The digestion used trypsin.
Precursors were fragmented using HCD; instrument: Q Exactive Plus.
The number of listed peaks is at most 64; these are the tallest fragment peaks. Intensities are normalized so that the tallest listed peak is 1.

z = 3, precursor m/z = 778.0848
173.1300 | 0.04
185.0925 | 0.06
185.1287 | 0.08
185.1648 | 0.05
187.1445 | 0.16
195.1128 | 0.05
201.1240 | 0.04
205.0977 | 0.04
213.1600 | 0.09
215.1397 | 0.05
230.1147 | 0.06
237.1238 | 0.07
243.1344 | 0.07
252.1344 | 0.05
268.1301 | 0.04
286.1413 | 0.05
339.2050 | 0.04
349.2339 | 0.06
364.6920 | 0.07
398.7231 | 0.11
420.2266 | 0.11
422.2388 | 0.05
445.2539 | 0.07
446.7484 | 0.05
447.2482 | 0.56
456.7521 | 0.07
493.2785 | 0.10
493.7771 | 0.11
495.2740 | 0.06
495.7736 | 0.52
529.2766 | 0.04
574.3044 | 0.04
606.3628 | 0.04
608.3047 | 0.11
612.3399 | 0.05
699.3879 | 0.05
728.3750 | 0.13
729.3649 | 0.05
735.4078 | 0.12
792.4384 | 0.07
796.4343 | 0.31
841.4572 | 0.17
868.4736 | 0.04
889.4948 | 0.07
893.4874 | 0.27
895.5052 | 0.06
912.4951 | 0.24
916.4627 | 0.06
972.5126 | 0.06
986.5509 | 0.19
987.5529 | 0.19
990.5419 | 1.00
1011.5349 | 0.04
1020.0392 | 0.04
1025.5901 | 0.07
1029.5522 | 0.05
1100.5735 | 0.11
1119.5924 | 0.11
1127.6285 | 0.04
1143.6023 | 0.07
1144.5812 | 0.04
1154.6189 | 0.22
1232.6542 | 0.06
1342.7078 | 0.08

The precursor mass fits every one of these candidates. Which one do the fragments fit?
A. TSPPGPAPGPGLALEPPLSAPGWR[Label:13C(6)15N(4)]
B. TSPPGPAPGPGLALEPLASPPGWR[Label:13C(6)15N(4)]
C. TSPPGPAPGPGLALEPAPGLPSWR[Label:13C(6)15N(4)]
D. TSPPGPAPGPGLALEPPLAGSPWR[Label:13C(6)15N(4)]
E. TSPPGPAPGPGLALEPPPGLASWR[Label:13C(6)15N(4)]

Answer: E

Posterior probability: 0.99
Peak identities:
  185.0925 int. SP
  185.1287 y1
  195.1128 int. PP
  215.1397 int. LE-CO
  243.1344 int. LE
  252.1344 int. PPG
  268.1301 b3-H2O
  286.1413 b3
  339.2050 int. PGLA
  398.7231 y7^2
  420.2266 int. PPGPA
  422.2388 int. PGPGL
  447.2482 y8^2
  493.2785 int. PGPGLA
  495.7736 y9^2
  529.2766 y4
  608.3047 b7
  699.3879 y6
  796.4343 y7
  889.4948 y18-H2O^2
  893.4874 y8
  916.4627 b11
  990.5419 y9
  1011.5349 b12-H2O
  1029.5522 b12
  1100.5735 b13
  1119.5924 y10
  1232.6542 y11
  1342.7078 b15